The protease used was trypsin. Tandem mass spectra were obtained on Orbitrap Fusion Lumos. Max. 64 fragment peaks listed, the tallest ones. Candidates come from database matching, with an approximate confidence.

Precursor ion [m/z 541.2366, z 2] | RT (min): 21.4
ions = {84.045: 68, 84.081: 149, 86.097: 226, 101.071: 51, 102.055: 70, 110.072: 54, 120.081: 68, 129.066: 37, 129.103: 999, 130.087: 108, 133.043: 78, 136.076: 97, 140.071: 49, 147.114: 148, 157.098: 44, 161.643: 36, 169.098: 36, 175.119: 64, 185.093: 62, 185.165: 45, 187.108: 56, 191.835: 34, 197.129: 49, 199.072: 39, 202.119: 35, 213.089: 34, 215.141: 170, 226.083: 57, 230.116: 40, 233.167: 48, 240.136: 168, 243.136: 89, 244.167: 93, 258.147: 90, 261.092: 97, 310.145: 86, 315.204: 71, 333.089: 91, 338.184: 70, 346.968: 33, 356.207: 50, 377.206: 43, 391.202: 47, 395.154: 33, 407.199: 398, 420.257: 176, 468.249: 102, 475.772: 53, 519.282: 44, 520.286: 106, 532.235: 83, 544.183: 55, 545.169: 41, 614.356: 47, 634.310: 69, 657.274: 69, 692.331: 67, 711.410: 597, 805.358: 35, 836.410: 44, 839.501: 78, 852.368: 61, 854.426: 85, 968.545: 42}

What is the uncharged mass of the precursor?
1080.459 Da, which is the difference m/z − 1.00728 multiplied by 2.

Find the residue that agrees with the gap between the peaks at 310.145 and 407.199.
The residue mass of proline (P) is 97.053, which matches the gap of 97.054.

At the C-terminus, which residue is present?
Lysine, symbol K.

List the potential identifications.
QTC[+57.0215]GDIPM[+31.9898]K [highly likely, 90%]

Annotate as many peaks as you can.
129.103 y1-H2O+, 407.199 y3+, 86.097 imm. L/I, 84.081 imm. K-NH3, 147.114 y1+, 130.087 y1-NH3+, 520.286 y4+, 333.089 int(C[+57.0215]GD), 310.145 y2+, 532.235 p-H2O++, 133.043 imm. C(cam), 657.274 b6-H2O+, 84.045 imm. Q-NH3, 692.331 y6+, 852.368 y7+, 544.183 b5-H2O+, 101.071 a1+, 545.169 b5-NH3+, 230.116 b2+, 202.119 a2+, 213.089 b2-NH3+

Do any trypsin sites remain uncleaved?
There are none.